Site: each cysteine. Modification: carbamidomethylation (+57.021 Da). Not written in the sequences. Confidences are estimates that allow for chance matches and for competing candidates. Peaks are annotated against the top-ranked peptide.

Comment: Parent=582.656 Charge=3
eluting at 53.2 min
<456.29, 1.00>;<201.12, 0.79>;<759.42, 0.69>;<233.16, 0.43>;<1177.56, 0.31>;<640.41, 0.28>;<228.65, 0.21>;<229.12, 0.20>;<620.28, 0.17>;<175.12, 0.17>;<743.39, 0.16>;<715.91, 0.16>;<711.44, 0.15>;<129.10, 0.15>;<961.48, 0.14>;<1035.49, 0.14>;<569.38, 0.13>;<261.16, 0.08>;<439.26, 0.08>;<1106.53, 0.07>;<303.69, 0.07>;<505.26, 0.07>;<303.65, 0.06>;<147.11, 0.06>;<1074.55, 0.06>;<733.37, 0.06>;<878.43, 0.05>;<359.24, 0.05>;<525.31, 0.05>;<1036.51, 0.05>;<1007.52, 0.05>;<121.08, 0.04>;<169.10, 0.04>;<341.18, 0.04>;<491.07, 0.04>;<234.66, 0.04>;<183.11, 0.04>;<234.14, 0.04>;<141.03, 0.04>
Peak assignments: y1 +R 175.12, y3 +AL 359.24, y4 +P 456.29, y4^2 228.65, y5 +L 569.38, y6 +A 640.41, y7 +A 711.44, y13^2 715.91, y14^2 +S 759.42, b2 +DL 229.12, b9 1035.49, b10 +A 1106.53, b11 +A 1177.56, y4-NH3 439.26, a2 201.12, internal-PA 169.10
Sequences that fit:
1) DLSSLRDTFAALPALR	0.99
PTMs: none; Calculated mass: 1744.9472 Da; Intensity explained: 69%; Measured neutral mass: 1744.946 Da; Residues the ladder does not order: D1-L2, S4-F9, A14-L15
Another precursor seems to contribute: FLPDKAIDLIDEAASK, 3+, precursor 582.65. Ions: y1 147.11, y2 234.14, b2 261.16, y5 505.26, y6 620.28, y7 733.37, y9 961.48

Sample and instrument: Sample source (organism): Burkholderia sp. H5.7(2011). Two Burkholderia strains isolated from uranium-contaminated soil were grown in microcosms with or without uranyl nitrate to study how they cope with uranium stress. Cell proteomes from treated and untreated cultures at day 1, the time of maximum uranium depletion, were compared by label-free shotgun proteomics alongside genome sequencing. The digest was prepared with trypsin. The measurements were made on Q Exactive.